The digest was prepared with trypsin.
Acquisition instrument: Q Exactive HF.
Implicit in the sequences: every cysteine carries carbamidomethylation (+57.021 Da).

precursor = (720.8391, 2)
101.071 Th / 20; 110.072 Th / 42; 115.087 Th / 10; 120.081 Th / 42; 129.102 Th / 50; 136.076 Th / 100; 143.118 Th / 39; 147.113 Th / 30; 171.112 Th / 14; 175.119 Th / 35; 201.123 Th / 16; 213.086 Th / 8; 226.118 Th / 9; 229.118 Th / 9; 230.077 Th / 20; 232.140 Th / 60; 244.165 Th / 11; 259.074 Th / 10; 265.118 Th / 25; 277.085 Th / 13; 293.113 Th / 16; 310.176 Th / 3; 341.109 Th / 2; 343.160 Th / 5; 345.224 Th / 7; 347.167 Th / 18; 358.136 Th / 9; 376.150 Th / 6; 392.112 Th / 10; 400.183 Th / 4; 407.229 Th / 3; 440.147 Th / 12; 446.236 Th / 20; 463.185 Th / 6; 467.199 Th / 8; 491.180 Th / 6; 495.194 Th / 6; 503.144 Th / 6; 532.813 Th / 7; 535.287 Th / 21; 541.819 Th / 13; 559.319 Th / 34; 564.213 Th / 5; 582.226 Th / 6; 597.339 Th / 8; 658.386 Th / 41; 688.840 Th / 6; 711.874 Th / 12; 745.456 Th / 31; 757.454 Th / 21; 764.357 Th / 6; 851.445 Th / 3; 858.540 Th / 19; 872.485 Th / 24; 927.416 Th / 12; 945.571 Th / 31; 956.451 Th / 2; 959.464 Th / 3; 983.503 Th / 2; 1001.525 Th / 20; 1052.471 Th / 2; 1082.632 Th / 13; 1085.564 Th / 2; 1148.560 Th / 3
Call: YEM(ox)EDVVIVDGR
Confidence in the match: firm, 99%
Other contenders: none found
Calculated mass: 1439.6602 Da; Mass error: +2.4 ppm; Share of listed intensity explained: 45%; Bonds covered: 10 of 11; Measured neutral mass: 1439.664 Da
Fragment ions: 136.076 immonium Y, 175.119 y1, 232.140 y2, 259.074 int(EM(ox)-H2O), 265.118 a2, 277.085 int(EM(ox)), 293.113 b2, 347.167 y3, 376.150 b3-CH4SO, 392.112 int(M(ox)ED), 440.147 b3, 446.236 y4, 491.180 int(M(ox)EDV), 559.319 y5, 658.386 y6, 688.840 precursor-CH4SO++, 757.454 y7, 872.485 y8, 1001.525 y9, 1148.560 y10